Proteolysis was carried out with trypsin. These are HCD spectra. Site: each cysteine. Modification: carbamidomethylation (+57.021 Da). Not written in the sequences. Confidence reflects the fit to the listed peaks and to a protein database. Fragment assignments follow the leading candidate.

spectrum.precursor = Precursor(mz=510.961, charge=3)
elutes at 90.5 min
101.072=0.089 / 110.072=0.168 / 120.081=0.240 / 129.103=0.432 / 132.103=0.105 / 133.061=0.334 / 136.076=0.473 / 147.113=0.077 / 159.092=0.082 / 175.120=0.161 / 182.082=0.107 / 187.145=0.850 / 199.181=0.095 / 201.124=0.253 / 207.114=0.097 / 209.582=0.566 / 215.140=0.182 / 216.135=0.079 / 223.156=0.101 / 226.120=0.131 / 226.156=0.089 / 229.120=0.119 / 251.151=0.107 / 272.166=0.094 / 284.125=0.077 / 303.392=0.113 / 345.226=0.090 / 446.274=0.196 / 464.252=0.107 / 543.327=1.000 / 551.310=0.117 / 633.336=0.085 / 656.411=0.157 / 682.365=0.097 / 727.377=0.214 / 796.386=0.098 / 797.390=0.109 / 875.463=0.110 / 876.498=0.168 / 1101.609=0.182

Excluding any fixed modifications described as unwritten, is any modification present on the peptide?
No, there is none to report.

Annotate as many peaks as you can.
- immonium Q, 101.072
- immonium Y, 136.076
- y1, 175.120
- a2, 187.145
- int(LS), 201.124
- b2, 215.140
- int(SK), 216.135
- int(PQ), 226.120
- int(KP), 226.156
- y5^2, 272.166
- y3, 345.226
- y4, 446.274
- y5, 543.327
- y10^2, 551.310
- y6, 656.411
- b8, 875.463
- y8, 876.498
- y10, 1101.609

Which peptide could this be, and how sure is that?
{"TLSKPQGYLPTLGR": "99%"}

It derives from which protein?
NADH dehydrogenase [ubiquinone] 1 alpha subcomplex subunit 11 (ND-B14.7, Q7JYH3), residues 42 to 55.

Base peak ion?
m/z 543.327 is y5: the last 5 residues (PTLGR), charge 1+.